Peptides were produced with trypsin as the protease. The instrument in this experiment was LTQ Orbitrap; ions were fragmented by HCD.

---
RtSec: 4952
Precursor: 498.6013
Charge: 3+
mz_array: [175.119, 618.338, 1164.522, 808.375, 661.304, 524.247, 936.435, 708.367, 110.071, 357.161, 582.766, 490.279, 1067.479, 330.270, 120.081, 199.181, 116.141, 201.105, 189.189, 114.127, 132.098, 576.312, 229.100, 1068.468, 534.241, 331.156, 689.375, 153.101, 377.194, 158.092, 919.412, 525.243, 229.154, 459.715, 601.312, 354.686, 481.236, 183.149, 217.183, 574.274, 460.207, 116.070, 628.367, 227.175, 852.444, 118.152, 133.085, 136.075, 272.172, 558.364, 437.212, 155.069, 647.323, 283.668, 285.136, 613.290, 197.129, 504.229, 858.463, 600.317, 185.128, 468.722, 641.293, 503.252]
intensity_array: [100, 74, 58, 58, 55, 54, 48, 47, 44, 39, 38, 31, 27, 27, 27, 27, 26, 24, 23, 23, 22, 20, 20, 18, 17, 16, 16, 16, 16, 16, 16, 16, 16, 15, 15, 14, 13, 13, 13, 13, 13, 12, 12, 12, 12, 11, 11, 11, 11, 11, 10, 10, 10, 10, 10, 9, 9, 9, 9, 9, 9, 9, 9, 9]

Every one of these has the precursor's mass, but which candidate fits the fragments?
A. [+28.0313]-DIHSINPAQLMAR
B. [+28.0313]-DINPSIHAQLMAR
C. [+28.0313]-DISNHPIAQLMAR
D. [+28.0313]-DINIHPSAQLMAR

Option A, [+28.0313]-DIHSINPAQLMAR. The b and y ion matches total 8 for A, 5 for B, 5 for C and 5 for D.

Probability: 0.90
Marked peaks: {"y1": 175.119, "y5": 618.338, "b6": 708.367, "Imm-H": 110.071, "y4": 490.279, "b5-H2O": 576.312, "y6": 689.375, "y3": 377.194, "y1-NH3": 158.092, "a2": 229.154, "y5-NH3": 601.312, "b6²⁺": 354.686, "b4": 481.236, "a1": 116.070}